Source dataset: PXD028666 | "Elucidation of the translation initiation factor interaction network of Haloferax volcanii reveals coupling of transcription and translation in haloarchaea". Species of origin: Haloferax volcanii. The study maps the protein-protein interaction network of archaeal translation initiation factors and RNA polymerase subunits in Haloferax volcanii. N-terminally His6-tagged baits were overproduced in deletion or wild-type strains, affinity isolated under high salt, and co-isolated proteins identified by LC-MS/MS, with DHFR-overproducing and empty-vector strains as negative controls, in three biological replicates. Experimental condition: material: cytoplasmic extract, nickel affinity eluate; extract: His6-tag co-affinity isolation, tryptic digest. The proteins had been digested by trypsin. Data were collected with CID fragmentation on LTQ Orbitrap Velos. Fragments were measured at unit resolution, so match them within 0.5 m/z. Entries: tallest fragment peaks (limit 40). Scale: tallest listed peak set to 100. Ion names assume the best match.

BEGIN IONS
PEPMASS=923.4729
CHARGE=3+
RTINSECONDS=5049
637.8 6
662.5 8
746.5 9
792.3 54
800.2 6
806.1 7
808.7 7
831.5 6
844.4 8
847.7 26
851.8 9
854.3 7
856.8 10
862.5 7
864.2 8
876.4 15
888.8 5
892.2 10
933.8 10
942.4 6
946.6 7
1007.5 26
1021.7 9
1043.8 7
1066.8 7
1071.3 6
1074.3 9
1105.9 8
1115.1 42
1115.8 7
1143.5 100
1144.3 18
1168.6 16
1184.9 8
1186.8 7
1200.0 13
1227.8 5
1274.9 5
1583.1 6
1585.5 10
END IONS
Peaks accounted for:
| m/z | ion |
|---|---|
| 746.5 | y6+ |
| 847.7 | y7+ +T |
| 946.6 | y8+ +V |
| 1583.1 | y14+ |
| 792.3 | y14++ |
| 942.4 | y17++ +ATQ |
| 1071.3 | y19++ +EE |
| 1143.5 | y21++ +GS |
| 1200.0 | y22++ +I |
| 862.5 | y24+++ +GE |
| 1186.8 | b12+ |
| 1105.9 | y20-H2O++ |
Peptide: ALGEIGSEEATQPIANKLVTENDNVR
Probability correct: 90%
PTMs: none
Chemical formula: C116H194N34O44
Monoisotopic mass: 2767.3988 Da
Explained intensity: 46%
Bond coverage: 9 of 25
Measured neutral mass: 2767.397 Da
Order not shown by the fragments: A1-L2, G3-E4, G6-S7, A10-Q12, P13-L18, E21-R26